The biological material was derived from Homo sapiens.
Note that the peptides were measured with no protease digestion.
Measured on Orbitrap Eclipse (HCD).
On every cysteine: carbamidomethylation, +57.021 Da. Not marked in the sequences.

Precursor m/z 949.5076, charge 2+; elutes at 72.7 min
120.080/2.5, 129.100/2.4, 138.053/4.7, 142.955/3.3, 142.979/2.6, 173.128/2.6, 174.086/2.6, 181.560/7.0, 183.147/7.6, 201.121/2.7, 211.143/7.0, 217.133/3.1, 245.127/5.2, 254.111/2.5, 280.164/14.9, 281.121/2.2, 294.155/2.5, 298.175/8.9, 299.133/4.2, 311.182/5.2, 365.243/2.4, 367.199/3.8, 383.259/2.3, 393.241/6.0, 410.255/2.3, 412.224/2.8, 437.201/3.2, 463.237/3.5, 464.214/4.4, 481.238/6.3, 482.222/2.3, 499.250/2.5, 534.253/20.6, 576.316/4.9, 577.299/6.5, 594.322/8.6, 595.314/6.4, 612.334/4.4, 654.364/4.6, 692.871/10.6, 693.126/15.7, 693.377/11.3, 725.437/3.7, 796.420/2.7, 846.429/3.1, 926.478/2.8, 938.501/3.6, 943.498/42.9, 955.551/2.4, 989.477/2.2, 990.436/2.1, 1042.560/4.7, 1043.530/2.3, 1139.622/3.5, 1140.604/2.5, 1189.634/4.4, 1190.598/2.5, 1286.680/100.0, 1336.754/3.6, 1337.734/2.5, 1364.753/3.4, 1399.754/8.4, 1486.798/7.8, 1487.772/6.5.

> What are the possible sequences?
NSPLSLPFVPGRVPPSSF, very high

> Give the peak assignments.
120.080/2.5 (imm. F), 129.100/2.4 (none), 138.053/4.7 (none), 142.955/3.3 (none), 142.979/2.6 (none), 173.128/2.6 (int. LS-CO), 174.086/2.6 (a2), 181.560/7.0 (none), 183.147/7.6 (int. PL-CO), 201.121/2.7 (int. LS), 211.143/7.0 (int. PL), 217.133/3.1 (int. PF-CO), 245.127/5.2 (int. PF), 254.111/2.5 (none), 280.164/14.9 (int. SPL-H2O), 281.121/2.2 (b3-H2O), 294.155/2.5 (none), 298.175/8.9 (int. SPL), 299.133/4.2 (b3), 311.182/5.2 (int. PGR), 365.243/2.4 (none), 367.199/3.8 (none), 383.259/2.3 (none), 393.241/6.0 (none), 410.255/2.3 (none), 412.224/2.8 (b4), 437.201/3.2 (y4), 463.237/3.5 (y9-H2O++), 464.214/4.4 (none), 481.238/6.3 (b5-H2O), 482.222/2.3 (b5-NH3), 499.250/2.5 (b5), 534.253/20.6 (y5), 576.316/4.9 (none), 577.299/6.5 (none), 594.322/8.6 (b6-H2O), 595.314/6.4 (y11++), 612.334/4.4 (b6), 654.364/4.6 (none), 692.871/10.6 (none), 693.126/15.7 (none), 693.377/11.3 (none), 725.437/3.7 (none), 796.420/2.7 (none), 846.429/3.1 (y8), 926.478/2.8 (y9-NH3), 938.501/3.6 (b9-NH3), 943.498/42.9 (y9), 955.551/2.4 (none), 989.477/2.2 (none), 990.436/2.1 (none), 1042.560/4.7 (y10), 1043.530/2.3 (none), 1139.622/3.5 (none), 1140.604/2.5 (none), 1189.634/4.4 (y11), 1190.598/2.5 (none), 1286.680/100.0 (y12), 1336.754/3.6 (none), 1337.734/2.5 (none), 1364.753/3.4 (b13), 1399.754/8.4 (y13), 1486.798/7.8 (y14), 1487.772/6.5 (none).

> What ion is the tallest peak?
m/z 1286.680 represents y12, namely the last 12 residues (PFVPGRVPPSSF), charge 1+.

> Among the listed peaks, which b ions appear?
b3, b4, b5, b6 and b13.

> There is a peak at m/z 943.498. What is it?
m/z 943.498 = y9; the last 9 residues (PGRVPPSSF), charge 1+.